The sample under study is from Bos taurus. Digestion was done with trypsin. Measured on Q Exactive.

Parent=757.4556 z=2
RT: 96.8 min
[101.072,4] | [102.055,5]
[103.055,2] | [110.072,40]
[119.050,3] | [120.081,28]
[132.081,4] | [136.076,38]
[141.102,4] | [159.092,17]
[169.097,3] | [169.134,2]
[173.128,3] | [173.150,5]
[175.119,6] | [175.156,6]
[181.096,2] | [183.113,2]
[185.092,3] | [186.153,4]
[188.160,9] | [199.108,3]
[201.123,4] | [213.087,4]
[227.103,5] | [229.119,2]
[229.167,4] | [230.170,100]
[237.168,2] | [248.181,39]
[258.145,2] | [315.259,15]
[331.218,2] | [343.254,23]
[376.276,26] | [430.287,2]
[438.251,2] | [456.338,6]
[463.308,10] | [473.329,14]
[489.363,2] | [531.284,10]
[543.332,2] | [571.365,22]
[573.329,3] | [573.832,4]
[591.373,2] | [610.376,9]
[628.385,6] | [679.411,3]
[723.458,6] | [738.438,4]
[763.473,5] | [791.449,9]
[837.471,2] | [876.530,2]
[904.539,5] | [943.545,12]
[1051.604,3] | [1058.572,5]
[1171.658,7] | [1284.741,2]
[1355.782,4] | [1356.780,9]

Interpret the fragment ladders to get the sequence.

Precursor record: m/z 757.4556 | charge 2+ | neutral mass 1512.897 Da.

y ions, from the C-terminus, starting at water plus a proton (19.018):
y1 376.276: +357.258 = K(+229.16)
y2 463.308: +87.032 = S
y3 610.376: +147.068 = F
y4 723.458: +113.082 = L/I
y6 943.545: +220.087 = a gap that fits G + Y (order open)
y7 1058.572: +115.027 = D
y8 1171.658: +113.086 = L/I
From the final y ion to the full peptide (MH+): 342.25 = L/I with the terminal +229.16

b series | from N-terminus | start H+ (1.007):
b1 343.254: +342.247 = L/I with the terminal +229.16
b2 456.338: +113.084 = L/I
b3 571.365: +115.027 = D
b4 628.385: +57.020 = G
b5 791.449: +163.064 = Y
b6 904.539: +113.090 = L/I
b7 1051.604: +147.065 = F
From the last b ion to the whole peptide (MH+ - H2O): 444.29 = a gap that fits K(+229.16) + S (order open)

For the matched peptide, (tmt)-ILDGYLFSK(tmt), the calculated mass is 1512.896 Da. Note that the steps do not separate L from I.

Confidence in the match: 99%
Peaks accounted for: [(120.081, "imm(F)"), (136.076, "imm(Y)"), (230.170, "cleaved tag"), (315.259, "a1"), (343.254, "b1"), (376.276, "y1"), (456.338, "b2"), (463.308, "y2"), (571.365, "b3"), (610.376, "y3"), (628.385, "b4"), (723.458, "y4"), (791.449, "b5"), (904.539, "b6"), (943.545, "y6"), (1051.604, "b7"), (1058.572, "y7"), (1171.658, "y8")]